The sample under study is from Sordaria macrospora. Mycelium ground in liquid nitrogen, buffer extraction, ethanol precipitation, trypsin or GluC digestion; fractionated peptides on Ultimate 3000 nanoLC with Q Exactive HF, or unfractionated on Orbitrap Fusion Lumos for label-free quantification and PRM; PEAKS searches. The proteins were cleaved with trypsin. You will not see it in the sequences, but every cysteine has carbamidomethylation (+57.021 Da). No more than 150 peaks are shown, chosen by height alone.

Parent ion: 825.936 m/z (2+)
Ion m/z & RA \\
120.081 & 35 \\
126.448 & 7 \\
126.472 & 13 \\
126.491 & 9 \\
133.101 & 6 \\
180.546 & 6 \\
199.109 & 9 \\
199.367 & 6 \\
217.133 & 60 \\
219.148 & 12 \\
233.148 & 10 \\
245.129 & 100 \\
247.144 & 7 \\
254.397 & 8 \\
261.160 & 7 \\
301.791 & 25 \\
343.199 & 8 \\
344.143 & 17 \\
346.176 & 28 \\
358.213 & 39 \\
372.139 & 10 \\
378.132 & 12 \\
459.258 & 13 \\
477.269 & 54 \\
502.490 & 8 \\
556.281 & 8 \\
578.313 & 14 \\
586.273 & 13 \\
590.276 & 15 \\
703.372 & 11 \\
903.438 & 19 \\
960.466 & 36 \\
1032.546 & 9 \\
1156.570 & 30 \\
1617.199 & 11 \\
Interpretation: FVDDLLEAGITPFIT
Est. probability: 99%
Mods: none | Calculated mass: 1649.8552 Da | Share of listed intensity explained: 52% | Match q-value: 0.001 | Measured neutral mass: 1649.857 Da
Fragment ions:
- y4, 477.27
- int. PFI, 358.21
- b9, 960.47
- imm. F, 120.08
- b11-H2O, 1156.57
- int. TPF, 346.18
- b8, 903.44
- int. DDL, 344.14
- b5, 590.28
- y5, 578.31
- y4-H2O, 459.26
- a2, 219.15
- b6, 703.37
- y2, 233.15
- int. AGIT, 343.20
- b2, 247.14